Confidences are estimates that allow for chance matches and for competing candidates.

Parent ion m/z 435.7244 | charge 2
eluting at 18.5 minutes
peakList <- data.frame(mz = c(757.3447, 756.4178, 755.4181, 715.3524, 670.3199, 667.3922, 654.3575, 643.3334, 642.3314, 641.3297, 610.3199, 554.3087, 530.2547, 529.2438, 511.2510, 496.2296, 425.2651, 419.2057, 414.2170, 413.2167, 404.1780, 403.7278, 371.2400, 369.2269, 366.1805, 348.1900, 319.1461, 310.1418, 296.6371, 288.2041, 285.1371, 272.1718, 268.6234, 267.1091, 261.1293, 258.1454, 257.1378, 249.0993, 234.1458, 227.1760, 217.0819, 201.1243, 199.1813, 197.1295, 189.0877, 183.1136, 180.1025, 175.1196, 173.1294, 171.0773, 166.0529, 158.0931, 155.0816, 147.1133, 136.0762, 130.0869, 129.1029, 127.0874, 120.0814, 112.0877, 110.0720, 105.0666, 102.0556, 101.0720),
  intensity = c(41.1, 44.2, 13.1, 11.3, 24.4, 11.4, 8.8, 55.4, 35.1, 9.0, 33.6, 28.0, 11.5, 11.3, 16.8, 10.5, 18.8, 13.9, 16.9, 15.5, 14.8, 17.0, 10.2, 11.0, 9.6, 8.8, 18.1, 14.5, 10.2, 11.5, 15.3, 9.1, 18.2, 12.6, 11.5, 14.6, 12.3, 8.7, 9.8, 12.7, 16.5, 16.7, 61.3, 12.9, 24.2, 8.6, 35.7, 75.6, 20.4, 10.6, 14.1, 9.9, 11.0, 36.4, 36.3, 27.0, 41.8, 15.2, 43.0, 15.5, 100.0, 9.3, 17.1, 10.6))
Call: LM[Oxidation]VYNSK, probability 99%
Modified residues: oxidation on M2
Chemical formula: C38H63N9O12S
Calculated monoisotopic mass: 869.4317 Da
Precursor error: +2.9 ppm
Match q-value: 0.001
Taxon: Homo sapiens
Residues the ladder does not order: none
Identified fragments: y1-H2O at 129.10, y6 at 757.34, y1 at 147.11, Imm-Y at 136.08, y5 at 610.32, y1-NH3 at 130.09, precursor-CH4SO²⁺ at 403.73, y4 at 511.25, b2-CH4SO at 197.13, b2 at 261.13, y2 at 234.15, y3 at 348.19

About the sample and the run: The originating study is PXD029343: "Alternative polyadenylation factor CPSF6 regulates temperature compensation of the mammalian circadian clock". Taxonomy: Homo sapiens. Sample conditions: strain: U-2 OS; material: cells. The protease here was trypsin. Tandem mass spectra were obtained on Q Exactive HF by means of HCD fragmentation.